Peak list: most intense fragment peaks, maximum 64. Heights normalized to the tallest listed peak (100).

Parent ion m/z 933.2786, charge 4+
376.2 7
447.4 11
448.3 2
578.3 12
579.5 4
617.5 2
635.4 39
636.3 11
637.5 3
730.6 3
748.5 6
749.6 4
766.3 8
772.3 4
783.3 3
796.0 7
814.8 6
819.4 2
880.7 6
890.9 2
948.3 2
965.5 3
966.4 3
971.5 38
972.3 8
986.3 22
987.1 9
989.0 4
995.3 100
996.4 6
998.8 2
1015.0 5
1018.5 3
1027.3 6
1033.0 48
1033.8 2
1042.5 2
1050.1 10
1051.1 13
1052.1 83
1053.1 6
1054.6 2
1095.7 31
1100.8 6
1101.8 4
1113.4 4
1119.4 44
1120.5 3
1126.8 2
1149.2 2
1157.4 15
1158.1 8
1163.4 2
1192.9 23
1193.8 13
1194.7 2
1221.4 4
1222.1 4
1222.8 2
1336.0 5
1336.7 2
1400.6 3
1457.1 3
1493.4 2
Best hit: [TMT6plex]-NSISVPIASTSDK[TMT6plex]VLGATLAGC[Nethylmaleimide]ELALGMAK[TMT6plex], 0.99
PTMs: a TMT 6/10/11-plex tag on the N-terminus, a TMT 6/10/11-plex tag on K13, N-ethylmaleimide on C22 and a TMT 6/10/11-plex tag on K30 | Error: +5.0 ppm | Share of listed intensity explained: 26% | Taxon: Mus musculus
Assigned peaks:
- y1, 376.2
- y2, 447.4
- y2 13C, 448.3
- y3, 578.3
- y3 13C, 579.5
- y4, 635.4
- y4 13C, 636.3
- y5, 748.5
- y5 13C, 749.6
- y12²⁺, 766.3
- y6, 819.4
- b15²⁺, 986.3
- b17²⁺, 1050.1
- b19²⁺, 1157.4
- b20²⁺, 1192.9
- b21²⁺, 1221.4
- y19²⁺, 1222.8
- y11-NH3, 1400.6

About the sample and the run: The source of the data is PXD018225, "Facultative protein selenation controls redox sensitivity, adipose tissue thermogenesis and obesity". The material is from Mus musculus. The protein sample was treated with trypsin for digestion. Which instrument and fragmentation? LTQ Orbitrap Velos and CID. The fragment scans are low resolution (about ±0.5 m/z).